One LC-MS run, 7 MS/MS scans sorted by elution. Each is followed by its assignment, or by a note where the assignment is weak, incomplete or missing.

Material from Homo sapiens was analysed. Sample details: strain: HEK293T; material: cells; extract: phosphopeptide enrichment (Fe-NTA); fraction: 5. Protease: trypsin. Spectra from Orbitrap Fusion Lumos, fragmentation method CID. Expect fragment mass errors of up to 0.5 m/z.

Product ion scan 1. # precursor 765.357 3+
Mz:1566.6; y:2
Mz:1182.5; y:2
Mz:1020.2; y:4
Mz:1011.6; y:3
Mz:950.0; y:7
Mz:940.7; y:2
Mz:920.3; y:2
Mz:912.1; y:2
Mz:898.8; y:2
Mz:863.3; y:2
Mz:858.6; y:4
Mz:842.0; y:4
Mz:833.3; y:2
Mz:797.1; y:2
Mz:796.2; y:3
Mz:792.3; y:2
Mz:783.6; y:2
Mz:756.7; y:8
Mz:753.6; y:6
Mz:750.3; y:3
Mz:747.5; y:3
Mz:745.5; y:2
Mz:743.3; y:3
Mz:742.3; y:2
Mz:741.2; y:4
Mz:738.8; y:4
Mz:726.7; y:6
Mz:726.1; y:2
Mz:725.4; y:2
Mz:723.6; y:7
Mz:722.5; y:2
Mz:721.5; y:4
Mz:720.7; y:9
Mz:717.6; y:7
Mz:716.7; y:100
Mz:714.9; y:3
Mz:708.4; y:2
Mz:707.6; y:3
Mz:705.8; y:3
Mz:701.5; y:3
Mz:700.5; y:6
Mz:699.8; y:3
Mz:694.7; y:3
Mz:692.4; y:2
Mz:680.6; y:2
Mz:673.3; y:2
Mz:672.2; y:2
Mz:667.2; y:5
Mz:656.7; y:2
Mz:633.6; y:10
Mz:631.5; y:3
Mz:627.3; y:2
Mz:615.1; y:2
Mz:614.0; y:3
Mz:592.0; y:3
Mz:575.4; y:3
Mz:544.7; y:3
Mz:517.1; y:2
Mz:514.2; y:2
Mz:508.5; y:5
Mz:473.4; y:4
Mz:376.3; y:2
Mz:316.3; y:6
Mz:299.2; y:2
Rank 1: (+229.16)-QSS(+79.97)GPGASSGTSGDHGELVVR - low; or (+229.16)-QS(+79.97)SGPGASSGTSGDHGELVVR - very low; or (+229.16)-QSSGPGAS(+79.97)SGTSGDHGELVVR - very low; or (+229.16)-QSSGPGASS(+79.97)GTSGDHGELVVR - very low
The peaks do not settle the modification site.
From protein: Isoform 3 of Elongation factor 1-delta (EEF1D, P29692-3)
What each peak is, taking the likeliest candidate:
756.7 → y16-NH3^2
842.0 → y18^2
1011.6 → b20-H3PO4^2
743.3 → b14^2
725.4 → b6-H3PO4

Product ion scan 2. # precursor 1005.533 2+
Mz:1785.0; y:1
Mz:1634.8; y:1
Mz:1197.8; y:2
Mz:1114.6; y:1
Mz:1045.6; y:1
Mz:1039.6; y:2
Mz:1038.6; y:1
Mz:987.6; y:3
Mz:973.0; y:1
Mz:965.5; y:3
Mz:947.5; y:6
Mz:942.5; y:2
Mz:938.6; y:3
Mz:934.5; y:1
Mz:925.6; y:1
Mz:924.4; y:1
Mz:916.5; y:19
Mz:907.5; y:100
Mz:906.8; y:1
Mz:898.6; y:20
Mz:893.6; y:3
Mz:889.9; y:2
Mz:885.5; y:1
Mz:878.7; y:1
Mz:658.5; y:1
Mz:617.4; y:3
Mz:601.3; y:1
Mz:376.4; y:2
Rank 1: (+229.16)-ATQASK(+229.16)S(+79.97)T(+79.97)QLK(+229.16) - fairly high; or (+229.16)-ATQAS(+79.97)K(+229.16)ST(+79.97)QLK(+229.16) - very low
The peaks do not settle the modification site.
Theoretical neutral mass: 2009.0568 Da
From protein: Condensin complex subunit 3 (NCAPG, Q9BPX3)
What each peak is, taking the likeliest candidate:
947.5 → y5-H2O
965.5 → y5
617.4 → y3
376.4 → y1
601.3 → b4
1045.6 → b6
1114.6 → b7-H3PO4
1634.8 → b10

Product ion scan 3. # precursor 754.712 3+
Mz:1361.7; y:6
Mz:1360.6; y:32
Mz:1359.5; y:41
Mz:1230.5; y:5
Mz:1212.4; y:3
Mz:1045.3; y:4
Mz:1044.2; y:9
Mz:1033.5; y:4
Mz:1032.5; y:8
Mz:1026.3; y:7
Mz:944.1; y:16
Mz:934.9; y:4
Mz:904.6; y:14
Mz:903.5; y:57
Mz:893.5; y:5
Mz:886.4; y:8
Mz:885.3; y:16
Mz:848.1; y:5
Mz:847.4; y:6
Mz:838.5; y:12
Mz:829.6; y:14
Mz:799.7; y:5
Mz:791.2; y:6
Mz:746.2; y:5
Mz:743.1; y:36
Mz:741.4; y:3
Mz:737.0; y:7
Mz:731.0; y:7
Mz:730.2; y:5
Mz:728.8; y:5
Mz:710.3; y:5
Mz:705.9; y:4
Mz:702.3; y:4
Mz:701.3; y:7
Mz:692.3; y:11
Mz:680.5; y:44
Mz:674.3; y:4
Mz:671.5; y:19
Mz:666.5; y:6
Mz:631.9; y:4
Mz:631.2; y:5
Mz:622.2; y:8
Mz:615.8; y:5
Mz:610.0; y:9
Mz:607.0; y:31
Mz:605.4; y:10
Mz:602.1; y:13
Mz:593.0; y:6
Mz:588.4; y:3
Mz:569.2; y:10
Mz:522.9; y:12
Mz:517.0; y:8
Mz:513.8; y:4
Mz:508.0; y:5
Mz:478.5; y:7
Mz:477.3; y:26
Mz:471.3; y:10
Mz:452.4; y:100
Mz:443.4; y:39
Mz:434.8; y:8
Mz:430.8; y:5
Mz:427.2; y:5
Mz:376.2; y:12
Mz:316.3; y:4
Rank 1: (+229.16)-GTT(+79.97)PPPPSWEPNSQTK(+229.16) - medium; or (+229.16)-GT(+79.97)TPPPPSWEPNSQTK(+229.16) - very low
The peaks do not settle the modification site.
From protein: Serine/threonine-protein kinase LATS1 (LATS1, O95835)
What each peak is, taking the likeliest candidate:
452.4 → y6^2
903.5 → y6
680.5 → b10^2
1359.5 → b10
1360.6 → b10 iso1
607.0 → b9-H2O^2
477.3 → y2
671.5 → b10-H2O^2
944.1 → b15^2
829.6 → b13^2
904.6 → y6 iso1
838.5 → y13-H2O^2
522.9 → b8^2
376.2 → y1
692.3 → y4
471.3 → b3-H3PO4
569.2 → b3
605.4 → y3
610.0 → y8^2
1032.5 → y7
737.0 → b12-H3PO4^2
847.4 → y13^2
893.5 → b14^2
631.2 → b10-H3PO4^2
615.8 → b9^2
728.8 → b11^2
1230.5 → b9
1033.5 → y7 iso1
674.3 → y4-H2O
513.8 → b8-H2O^2
934.9 → b15-H2O^2
588.4 → y3-NH3

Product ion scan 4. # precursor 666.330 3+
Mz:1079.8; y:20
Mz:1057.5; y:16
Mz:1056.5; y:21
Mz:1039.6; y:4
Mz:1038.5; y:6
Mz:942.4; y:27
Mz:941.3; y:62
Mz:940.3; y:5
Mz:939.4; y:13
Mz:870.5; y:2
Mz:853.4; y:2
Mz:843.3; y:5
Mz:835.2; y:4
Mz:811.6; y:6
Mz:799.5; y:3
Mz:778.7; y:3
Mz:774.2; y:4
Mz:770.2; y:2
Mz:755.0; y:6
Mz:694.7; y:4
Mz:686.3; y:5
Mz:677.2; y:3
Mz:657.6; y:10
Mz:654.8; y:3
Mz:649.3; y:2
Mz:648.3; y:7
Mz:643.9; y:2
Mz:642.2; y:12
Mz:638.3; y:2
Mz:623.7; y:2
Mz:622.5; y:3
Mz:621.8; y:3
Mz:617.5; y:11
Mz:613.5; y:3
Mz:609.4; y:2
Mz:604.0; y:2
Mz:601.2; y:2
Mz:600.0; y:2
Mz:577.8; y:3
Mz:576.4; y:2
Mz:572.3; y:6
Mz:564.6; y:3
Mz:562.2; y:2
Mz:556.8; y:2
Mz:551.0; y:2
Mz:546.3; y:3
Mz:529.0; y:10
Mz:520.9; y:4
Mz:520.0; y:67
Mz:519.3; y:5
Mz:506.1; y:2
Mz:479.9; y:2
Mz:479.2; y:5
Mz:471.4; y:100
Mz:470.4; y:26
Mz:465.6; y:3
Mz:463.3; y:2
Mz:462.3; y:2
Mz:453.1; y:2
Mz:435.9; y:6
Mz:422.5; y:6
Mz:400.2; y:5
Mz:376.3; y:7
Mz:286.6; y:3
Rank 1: (+229.16)-DLDLLASVPS(+79.97)PSSSGSR - low; or (+229.16)-DLDLLASVPSPSSS(+79.97)GSR - very low; or (+229.16)-DLDLLASVPSPSSSGS(+79.97)R - very low; or (+229.16)-DLDLLASVPSPSS(+79.97)SGSR - very low
The peaks do not settle the modification site.
From protein: Stromal membrane-associated protein 2 (SMAP2, Q8WU79)
What each peak is, taking the likeliest candidate:
471.4 → y9^2
520.0 → b8-H2O^2
941.3 → y9
942.4 → y9 iso1
1056.5 → b8
1057.5 → b8 iso1
939.4 → b7-H2O
529.0 → b8^2
940.3 → b7-H2O iso1
686.3 → b4
799.5 → b5
677.2 → y7
870.5 → b6

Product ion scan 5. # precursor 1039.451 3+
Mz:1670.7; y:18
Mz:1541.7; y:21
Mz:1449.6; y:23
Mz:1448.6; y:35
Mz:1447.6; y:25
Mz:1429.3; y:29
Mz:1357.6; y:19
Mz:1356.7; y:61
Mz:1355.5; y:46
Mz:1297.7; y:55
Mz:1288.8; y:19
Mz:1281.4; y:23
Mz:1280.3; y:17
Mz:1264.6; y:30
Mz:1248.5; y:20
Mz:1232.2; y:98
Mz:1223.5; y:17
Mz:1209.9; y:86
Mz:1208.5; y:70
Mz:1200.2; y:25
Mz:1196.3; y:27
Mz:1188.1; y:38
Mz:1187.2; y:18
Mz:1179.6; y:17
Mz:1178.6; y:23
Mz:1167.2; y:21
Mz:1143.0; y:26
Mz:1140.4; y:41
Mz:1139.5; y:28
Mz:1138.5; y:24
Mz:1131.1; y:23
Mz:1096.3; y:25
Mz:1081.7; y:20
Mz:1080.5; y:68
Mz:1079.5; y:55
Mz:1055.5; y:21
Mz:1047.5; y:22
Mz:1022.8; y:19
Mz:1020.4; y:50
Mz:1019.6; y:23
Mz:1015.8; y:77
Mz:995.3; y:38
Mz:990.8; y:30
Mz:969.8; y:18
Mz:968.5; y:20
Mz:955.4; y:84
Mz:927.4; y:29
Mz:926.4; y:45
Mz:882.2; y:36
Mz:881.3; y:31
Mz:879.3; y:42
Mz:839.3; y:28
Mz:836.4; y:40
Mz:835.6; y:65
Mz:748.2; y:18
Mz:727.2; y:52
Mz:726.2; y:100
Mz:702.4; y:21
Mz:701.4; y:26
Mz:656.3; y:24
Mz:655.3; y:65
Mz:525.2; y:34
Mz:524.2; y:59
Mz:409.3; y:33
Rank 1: (+229.16)-SEQSSMSIEFGQES(+79.97)PEQSLAMDFSR - fairly high
Theoretical neutral mass: 3115.3355 Da
From protein: Microtubule-associated protein 1B (MAP1B, P46821)
What each peak is:
726.2 → y6
1208.5 → b9
835.6 → b13^2
655.3 → y5
524.2 → y4
1079.5 → b8
727.2 → y6 iso1
1355.5 → b10
926.4 → y8
879.3 → b6
409.3 → y3
881.3 → y15^2
927.4 → y8 iso1
839.3 → y7
1139.5 → b18^2
1196.3 → b19^2
1096.3 → b17^2
1447.6 → y12
656.3 → y5 iso1
1019.6 → y17^2
1248.5 → b21-H3PO4^2
1022.8 → b16-H2O^2
1187.2 → b19-H2O^2
748.2 → b5

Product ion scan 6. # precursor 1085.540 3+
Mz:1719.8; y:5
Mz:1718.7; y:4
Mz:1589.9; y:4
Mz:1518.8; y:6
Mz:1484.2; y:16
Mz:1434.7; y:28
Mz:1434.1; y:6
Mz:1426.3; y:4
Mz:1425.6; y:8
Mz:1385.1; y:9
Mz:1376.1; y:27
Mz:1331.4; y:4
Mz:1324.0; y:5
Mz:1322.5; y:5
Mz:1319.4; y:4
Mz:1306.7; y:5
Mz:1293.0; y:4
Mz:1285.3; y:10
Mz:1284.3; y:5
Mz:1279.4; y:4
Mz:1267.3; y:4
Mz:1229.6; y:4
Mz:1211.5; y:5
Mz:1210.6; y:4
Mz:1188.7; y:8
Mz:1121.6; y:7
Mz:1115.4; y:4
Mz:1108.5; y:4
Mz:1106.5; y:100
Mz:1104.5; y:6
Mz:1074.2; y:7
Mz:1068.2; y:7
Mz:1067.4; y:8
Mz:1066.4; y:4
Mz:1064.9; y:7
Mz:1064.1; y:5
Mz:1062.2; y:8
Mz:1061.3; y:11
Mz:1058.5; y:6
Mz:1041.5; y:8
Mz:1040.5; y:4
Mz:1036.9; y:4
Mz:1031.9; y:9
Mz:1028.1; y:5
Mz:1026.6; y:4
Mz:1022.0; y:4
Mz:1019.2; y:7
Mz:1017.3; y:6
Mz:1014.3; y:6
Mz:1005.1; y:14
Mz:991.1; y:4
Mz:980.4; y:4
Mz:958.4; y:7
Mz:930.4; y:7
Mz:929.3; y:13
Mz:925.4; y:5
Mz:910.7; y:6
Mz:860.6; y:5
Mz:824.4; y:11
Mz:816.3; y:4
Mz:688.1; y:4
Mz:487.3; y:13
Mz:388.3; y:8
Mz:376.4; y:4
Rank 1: (+229.16)-IDGPVISEST(+79.97)PIAETIM(+15.99)ASSNESLVVNR - low; or (+229.16)-IDGPVIS(+79.97)ESTPIAETIM(+15.99)ASSNESLVVNR - very low; or (+229.16)-IDGPVISES(+79.97)TPIAETIM(+15.99)ASSNESLVVNR - very low; or (+229.16)-IDGPVISESTPIAET(+79.97)IM(+15.99)ASSNESLVVNR - very low
The peaks do not settle the modification site.
From protein: Lamina-associated polypeptide 2, isoforms beta/gamma (TMPO, P42167)
What each peak is, taking the likeliest candidate:
1376.1 → b24-H2O^2 or b24-NH3^2
1484.2 → b26^2
487.3 → y4
824.4 → b6
1031.9 → b17-H2O^2 or b17-NH3^2
1385.1 → b25-H3PO4^2 or b24^2
388.3 → y3
1425.6 → b25-H2O^2 or b25-NH3^2
1104.5 → y10
1518.8 → b12
925.4 → y17^2
1210.6 → b10-H3PO4
1589.9 → b13
816.3 → y7

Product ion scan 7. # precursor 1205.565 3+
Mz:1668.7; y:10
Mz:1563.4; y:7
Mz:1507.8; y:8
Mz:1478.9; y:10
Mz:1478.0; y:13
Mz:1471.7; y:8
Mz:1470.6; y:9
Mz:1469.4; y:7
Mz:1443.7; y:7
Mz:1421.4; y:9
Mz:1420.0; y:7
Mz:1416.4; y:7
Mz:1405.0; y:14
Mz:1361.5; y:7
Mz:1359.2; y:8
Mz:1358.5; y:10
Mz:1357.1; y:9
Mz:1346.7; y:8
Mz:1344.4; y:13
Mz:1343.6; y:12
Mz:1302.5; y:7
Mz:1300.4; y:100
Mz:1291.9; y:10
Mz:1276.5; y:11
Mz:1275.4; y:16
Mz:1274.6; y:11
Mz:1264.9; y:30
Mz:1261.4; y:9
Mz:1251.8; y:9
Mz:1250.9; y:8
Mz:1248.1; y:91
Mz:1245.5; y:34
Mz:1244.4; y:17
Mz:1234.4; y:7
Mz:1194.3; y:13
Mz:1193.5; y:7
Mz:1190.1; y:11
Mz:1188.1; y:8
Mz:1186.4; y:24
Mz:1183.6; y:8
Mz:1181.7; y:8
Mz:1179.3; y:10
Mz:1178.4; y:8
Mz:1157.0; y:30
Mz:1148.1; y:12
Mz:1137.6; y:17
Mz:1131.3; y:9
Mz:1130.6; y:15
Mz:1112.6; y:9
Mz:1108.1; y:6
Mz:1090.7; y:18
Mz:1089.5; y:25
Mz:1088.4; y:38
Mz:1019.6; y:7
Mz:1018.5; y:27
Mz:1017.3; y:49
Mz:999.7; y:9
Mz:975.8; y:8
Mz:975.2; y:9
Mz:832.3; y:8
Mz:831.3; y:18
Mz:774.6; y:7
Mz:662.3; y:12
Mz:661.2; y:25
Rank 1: (+229.16)-NTPSM(+15.99)QALGES(+79.97)PESSSSELLNLGEGLGLDSNR - very low; or (+229.16)-NTPSM(+15.99)QALGESPESSSS(+79.97)ELLNLGEGLGLDSNR - very low; or (+229.16)-NTPSM(+15.99)QALGESPESSS(+79.97)SELLNLGEGLGLDSNR - very low; or (+229.16)-NTPSM(+15.99)QALGESPES(+79.97)SSSELLNLGEGLGLDSNR - very low
The peaks do not settle the modification site.
What each peak is, taking the likeliest candidate:
1017.3 → y10
1088.4 → b8
1018.5 → y10 iso1
1089.5 → b8 iso1
661.2 → y6
1186.4 → y23-H3PO4^2 or b20^2
831.3 → y8
1244.4 → y12
1130.6 → y11
1478.0 → b26^2
1343.6 → b11-H3PO4 or b24-H3PO4^2
662.3 → y6 iso1
1274.6 → b10
1668.7 → y16-H2O
975.2 → b7
1470.6 → y14
832.3 → y8 iso1
1471.7 → y14 iso1
1420.0 → y27^2